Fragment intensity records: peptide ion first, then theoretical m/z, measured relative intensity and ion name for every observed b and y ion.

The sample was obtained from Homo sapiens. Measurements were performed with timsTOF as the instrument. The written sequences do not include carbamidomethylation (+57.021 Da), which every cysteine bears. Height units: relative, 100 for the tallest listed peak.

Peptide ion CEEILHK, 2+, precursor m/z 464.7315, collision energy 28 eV
284.1717[72] (y2)
290.0805[80] (b2)
397.2558[34] (y3)
419.1231[98] (b3)
510.3398[100] (y4)
532.2072[56] (b4)
639.3824[68] (y5)
645.2913[81] (b5)
768.4250[73] (y6)
782.3502[42] (b6)

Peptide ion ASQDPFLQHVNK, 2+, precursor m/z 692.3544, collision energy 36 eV
360.2242[70] (y3)
402.1619[100] (b4)
497.2831[72] (y4)
625.3416[71] (y5)
738.4257[34] (y6)
885.4941[63] (y7)
982.5469[98] (y8)
1024.4846[56] (b9)
1097.5739[47] (y9)
1123.5531[51] (b10)

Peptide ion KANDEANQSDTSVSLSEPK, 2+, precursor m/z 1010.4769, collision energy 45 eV
314.1823[54] (b3)
558.2518[59] (b5)
573.3243[12] (y5)
629.2889[75] (b6)
660.3563[87] (y6)
871.3904[92] (b8)
947.5044[100] (y9)

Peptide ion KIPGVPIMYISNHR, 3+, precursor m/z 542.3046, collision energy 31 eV
257.1300[28] (y4(2+))
312.1779[40] (y2)
339.2391[20] (b3)
426.2208[19] (y3)
460.7240[54] (y7(2+))
495.3289[54] (b5)
513.2528[100] (y4)
565.7924[84] (y9(2+))
592.3817[34] (b6)
626.3369[43] (y5)
692.3637[9] (y12(2+))
705.4658[18] (b7)
748.9058[34] (y13(2+))
789.4002[61] (y6)
836.5063[23] (b8)
920.4407[27] (y7)
1033.5248[20] (y8)
1130.5775[31] (y9)
1286.6674[17] (y11)

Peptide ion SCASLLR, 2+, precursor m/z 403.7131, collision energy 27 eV
288.2030[78] (y2)
319.1071[15] (b3)
401.2871[14] (y3)
488.3191[42] (y4)
559.3562[100] (y5)
719.3868[28] (y6)

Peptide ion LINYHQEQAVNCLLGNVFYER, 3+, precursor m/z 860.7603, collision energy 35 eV
304.1616[6] (y2)
449.7245[84] (b7(2+))
467.2249[54] (y3)
513.7538[62] (b8(2+))
549.2723[100] (b9(2+))
555.8007[48] (y9(2+))
598.8066[69] (b10(2+))
614.2933[94] (y4)
655.8280[66] (b11(2+))
692.8375[28] (y11(2+))
713.3617[26] (y5)
735.8433[71] (b12(2+))
742.3718[44] (y12(2+))
792.3854[87] (b13(2+))
827.4046[52] (y6)
841.9196[46] (y14(2+))
848.9274[41] (b14(2+))
884.4261[43] (y7)
898.4418[62] (b7)
983.9938[53] (b17(2+))
997.5101[65] (y8)
1026.5004[41] (b8)
1097.5375[8] (b9)
1110.5942[68] (y9)
1196.6058[7] (b10)
1270.6249[34] (y10)
1384.6678[30] (y11)

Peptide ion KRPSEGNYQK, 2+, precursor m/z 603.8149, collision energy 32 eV
275.1714[64] (y2)
438.2347[100] (y3)
655.3522[28] (b6)
769.3951[39] (b7)
922.4265[38] (y8)
932.4584[35] (b8)
1078.5276[14] (y9)

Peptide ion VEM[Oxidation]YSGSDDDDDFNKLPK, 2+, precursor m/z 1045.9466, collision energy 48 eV
539.2170[85] (b4)
683.2705[41] (b6)
746.4559[44] (y6)
976.5098[42] (y8)
1091.5367[100] (y9)

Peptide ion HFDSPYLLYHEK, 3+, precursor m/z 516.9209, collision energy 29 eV
285.1346[33] (b2)
400.1616[28] (b3)
413.2143[66] (y3)
430.7005[23] (b7(2+))
487.1936[100] (b4)
531.7845[46] (y8(2+))
575.3006[39] (y9(2+))
576.2776[89] (y4)
584.2463[6] (b5)
637.3036[54] (b10(2+))
689.3617[50] (y5)
706.3483[69] (y11(2+))
747.3097[61] (b6)
802.4457[33] (y6)
860.3937[36] (b7)
965.5091[19] (y7)
973.4778[36] (b8)
1062.5619[42] (y8)

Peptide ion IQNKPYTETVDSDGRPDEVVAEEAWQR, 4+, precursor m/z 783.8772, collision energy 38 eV
356.1928[26] (b3)
484.2878[55] (b4)
487.7507[58] (b8(2+))
489.2568[46] (y3)
560.2939[100] (y4)
688.8383[29] (b12(2+))
689.3365[36] (y5)
744.4039[26] (b6)
746.3517[37] (b13(2+))
818.3792[95] (y6)
821.4026[46] (y14(2+))
845.4516[6] (b7)
878.9161[28] (y15(2+))
889.4163[30] (y7)
922.4321[27] (y16(2+))
958.9529[40] (b17(2+))
974.4942[12] (b8)
979.9456[54] (y17(2+))
988.4847[27] (y8)
1023.4742[12] (b18(2+))
1029.4797[59] (y18(2+))
1073.0084[25] (b19(2+))
1075.5419[23] (b9)
1080.0037[42] (y19(2+))
1087.5531[31] (y9)
1122.5426[66] (b20(2+))
1144.5249[42] (y20(2+))
1222.5824[30] (b22(2+))
1289.6372[17] (b11)
1325.1068[47] (y23(2+))

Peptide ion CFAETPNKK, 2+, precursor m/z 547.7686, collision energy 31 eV
275.2078[22] (y2)
308.1064[26] (b2)
379.1435[38] (b3)
389.2507[18] (y3)
486.3035[56] (y4)
508.1860[15] (b4)
587.3511[19] (y5)
609.2337[30] (b5)
716.3937[18] (y6)
787.4308[100] (y7)
820.3294[15] (b7)
934.4993[19] (y8)